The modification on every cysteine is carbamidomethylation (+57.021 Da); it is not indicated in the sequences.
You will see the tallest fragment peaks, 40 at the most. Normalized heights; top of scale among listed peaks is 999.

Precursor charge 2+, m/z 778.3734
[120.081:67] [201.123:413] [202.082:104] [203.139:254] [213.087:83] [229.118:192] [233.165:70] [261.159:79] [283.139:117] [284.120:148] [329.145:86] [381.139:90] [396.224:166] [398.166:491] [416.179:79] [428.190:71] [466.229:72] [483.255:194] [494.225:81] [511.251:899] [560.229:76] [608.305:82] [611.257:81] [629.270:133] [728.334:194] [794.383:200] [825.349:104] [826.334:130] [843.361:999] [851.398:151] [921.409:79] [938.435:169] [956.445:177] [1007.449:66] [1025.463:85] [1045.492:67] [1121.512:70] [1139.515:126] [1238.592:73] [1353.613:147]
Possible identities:
1) DPANLPWGSSNVDIA - 99%
PTMs: none; Calculated monoisotopic mass: 1554.7314 Da; Precursor error: +0.5 ppm; Bond coverage: 12 of 14; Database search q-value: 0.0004; Precursor neutral mass: 1554.732 Da; Residues whose order the peaks leave open: D1-P2, I14-A15
Identified fragments: b5 511.25; b4 398.17; internal DI-CO 201.12; y2 203.14; b7 794.38; a5 483.26; internal DI 229.12; b9 938.44; internal PANL 396.22; b8 851.40; b3 284.12; b13 1353.61; internal PWGSSN 629.27; b11 1139.52; internal PAN 283.14; internal SN 202.08; b4-NH3 381.14; internal NVD 329.15; b10 1025.46; b2 213.09; b6 608.31; b5-NH3 494.23; b9-NH3 921.41; internal SNVD 416.18; b12 1238.59; internal PWGS 428.19; b11-H2O 1121.51; y10 1045.49; b10-H2O 1007.45

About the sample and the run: Proteins were subjected to digestion with trypsin. The technique used to fragment the peptides was HCD.